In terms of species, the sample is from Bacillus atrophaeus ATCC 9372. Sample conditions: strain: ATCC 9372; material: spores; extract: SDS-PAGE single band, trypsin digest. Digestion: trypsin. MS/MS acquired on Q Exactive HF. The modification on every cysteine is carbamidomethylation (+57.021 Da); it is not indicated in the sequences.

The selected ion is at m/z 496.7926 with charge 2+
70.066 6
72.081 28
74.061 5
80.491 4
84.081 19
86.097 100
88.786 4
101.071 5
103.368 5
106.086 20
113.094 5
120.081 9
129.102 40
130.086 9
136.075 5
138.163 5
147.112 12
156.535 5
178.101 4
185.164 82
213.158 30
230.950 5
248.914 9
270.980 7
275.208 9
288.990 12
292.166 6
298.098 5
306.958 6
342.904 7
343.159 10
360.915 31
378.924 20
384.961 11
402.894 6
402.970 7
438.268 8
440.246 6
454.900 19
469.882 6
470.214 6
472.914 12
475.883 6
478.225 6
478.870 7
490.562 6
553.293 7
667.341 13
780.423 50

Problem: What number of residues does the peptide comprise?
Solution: Residue count: 8.

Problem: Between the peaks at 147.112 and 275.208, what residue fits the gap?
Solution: The gap is 128.096, which matches lysine (K), residue mass 128.095.

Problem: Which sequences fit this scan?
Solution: LVLNDYKK
P(correct): 99%

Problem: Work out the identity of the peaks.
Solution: 86.097 = L/I immonium; 185.164 = a(2); 780.423 = y(6); 129.102 = y(1)-H2O; 213.158 = b(2); 72.081 = V immonium; 84.081 = K-NH3 immonium; 667.341 = y(5); 147.112 = y(1); 343.159 = int. LND; 130.086 = y(1)-NH3; 275.208 = y(2); 438.268 = y(3); 553.293 = y(4); 292.166 = int. YK; 440.246 = y(7)++; 136.075 = Y immonium

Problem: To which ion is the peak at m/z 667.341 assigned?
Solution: The annotation at m/z 667.341 is y(5), which stands for the last 5 residues (NDYKK), charge 1+.